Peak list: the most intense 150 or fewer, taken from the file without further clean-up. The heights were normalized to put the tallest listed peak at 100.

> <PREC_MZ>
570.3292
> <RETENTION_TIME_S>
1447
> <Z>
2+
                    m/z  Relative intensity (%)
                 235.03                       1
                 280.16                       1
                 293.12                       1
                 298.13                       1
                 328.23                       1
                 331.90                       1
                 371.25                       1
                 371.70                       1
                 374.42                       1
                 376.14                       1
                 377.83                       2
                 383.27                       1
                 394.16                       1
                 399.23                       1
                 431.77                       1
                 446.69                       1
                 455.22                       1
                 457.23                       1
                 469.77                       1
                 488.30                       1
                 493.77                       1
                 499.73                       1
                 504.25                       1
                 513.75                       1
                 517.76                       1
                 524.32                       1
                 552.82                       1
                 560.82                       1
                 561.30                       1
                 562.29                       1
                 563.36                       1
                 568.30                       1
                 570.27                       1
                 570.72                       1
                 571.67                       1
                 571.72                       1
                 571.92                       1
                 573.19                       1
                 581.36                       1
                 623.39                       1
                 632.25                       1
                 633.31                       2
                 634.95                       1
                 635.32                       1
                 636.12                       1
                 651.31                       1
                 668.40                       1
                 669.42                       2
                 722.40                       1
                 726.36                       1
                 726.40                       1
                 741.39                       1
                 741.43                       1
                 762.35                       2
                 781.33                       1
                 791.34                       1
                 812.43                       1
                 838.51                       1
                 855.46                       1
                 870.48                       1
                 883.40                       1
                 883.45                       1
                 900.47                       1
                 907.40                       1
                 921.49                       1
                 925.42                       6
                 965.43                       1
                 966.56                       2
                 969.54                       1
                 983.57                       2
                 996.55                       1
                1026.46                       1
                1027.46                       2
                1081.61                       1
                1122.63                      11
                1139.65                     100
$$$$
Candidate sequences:
* RLEGLVPAER (prob. 60%)
Precursor neutral mass: 1138.644 Da
Assigned peaks:
1139.65,precursor
983.57,y9
455.22,y4-NH3
870.48,y8
668.40,b6
399.23,b3
741.43,y7

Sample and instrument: The sample under study is from Caulobacter vibrioides NA1000. Sample conditions: strain: NA1000; medium: PYE. Proteins were cut into peptides with trypsin. The instrument in this experiment was timsTOF Pro.